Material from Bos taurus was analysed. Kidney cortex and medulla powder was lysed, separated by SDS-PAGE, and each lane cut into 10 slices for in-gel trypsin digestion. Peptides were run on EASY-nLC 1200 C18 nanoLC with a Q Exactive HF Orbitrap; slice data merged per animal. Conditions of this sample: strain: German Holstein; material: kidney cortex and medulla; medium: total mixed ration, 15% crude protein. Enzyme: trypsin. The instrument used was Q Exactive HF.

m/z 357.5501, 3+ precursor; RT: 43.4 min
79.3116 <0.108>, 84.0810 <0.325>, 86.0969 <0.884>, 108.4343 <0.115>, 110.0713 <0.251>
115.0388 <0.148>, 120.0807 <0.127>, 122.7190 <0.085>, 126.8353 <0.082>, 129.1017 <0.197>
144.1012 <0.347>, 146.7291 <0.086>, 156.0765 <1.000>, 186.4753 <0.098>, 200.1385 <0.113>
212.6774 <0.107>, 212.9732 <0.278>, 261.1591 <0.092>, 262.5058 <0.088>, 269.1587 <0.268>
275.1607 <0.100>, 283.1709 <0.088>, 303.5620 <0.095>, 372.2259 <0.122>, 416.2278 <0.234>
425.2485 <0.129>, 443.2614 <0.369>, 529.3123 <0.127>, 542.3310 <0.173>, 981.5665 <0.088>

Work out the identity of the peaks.
y1: 156.08
y2: 269.16
y3: 416.23
y4: 529.31
b2: 200.14
b4: 372.23
b5: 443.26
b6: 542.33
b3-H2O: 283.17
b5-H2O: 425.25
int. IF: 261.16
imm. K-NH3: 84.08
imm. L/I: 86.10
imm. H: 110.07
imm. F: 120.08

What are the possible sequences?
#1 KATAAVIFLH - very high, 99%

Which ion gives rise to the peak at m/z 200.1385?
The peak at m/z 200.1385 belongs to b2, i.e. the first 2 residues (KA), charge 1+.

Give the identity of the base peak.
The signal at m/z 156.0765 corresponds to y1, namely the last residue (H), charge 1+.

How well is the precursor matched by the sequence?
By calculation the m/z is 357.5501, which means an error of +0.1 ppm.

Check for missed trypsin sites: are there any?
1 found, after K1.